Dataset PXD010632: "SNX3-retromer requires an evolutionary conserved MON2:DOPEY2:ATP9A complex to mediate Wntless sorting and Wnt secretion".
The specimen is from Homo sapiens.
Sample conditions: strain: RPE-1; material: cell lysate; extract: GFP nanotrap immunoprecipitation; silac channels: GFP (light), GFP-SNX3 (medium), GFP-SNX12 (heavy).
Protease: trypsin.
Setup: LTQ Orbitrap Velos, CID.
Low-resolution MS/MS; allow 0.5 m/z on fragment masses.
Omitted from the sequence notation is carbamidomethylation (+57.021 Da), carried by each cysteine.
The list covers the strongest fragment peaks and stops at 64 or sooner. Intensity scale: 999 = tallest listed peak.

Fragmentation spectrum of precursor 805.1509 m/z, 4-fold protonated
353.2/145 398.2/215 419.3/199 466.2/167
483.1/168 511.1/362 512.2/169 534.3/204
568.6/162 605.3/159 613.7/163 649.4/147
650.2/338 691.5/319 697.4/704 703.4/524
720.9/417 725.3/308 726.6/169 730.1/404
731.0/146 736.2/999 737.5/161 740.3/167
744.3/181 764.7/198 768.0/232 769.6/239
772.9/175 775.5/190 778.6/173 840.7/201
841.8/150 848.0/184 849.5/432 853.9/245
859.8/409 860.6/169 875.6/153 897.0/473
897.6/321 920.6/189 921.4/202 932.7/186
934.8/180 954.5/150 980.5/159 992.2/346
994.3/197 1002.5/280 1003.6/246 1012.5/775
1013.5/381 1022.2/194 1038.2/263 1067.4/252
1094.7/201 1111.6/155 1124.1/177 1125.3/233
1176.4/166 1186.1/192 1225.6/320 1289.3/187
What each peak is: y3 = 419.3, y4 = 534.3, y5 = 605.3, y6 = 736.2, y7 = 849.5, y8 = 1012.5, y9 = 1111.6, y10 = 1225.6, y12^2+ = 725.3, y15^2+ = 921.4, y16^2+ = 1002.5, y20^3+ = 840.7, y21^3+ = 859.8, y25^3+ = 992.2, b18^3+ = 703.4, b4-H2O = 398.2, b5-H2O = 511.1, b9-H2O = 954.5, y17^2+ or b10-H2O = 1067.4, b19-H2O^2+ or y9-NH3 = 1094.7, y8 M+1 = 1013.5
Best candidate: EDGNILGHK(+8)LEYNYNSHNVYIMADK(+8)QK(+8) (prob. 0.99)
Modified residues: a heavy SILAC label on K9, a heavy SILAC label on K25 and a heavy SILAC label on K27
Error: +0.6 ppm
Intensity explained: 42%
Bond coverage: 14 of 26
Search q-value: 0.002
Protein match: Green fluorescent protein (GFP, P42212)
Protein's organism: Aequorea victoria
Order taken from the database: E1-D2, G3-L6, H8-E11, N13-N15, S16-H17, K25-K27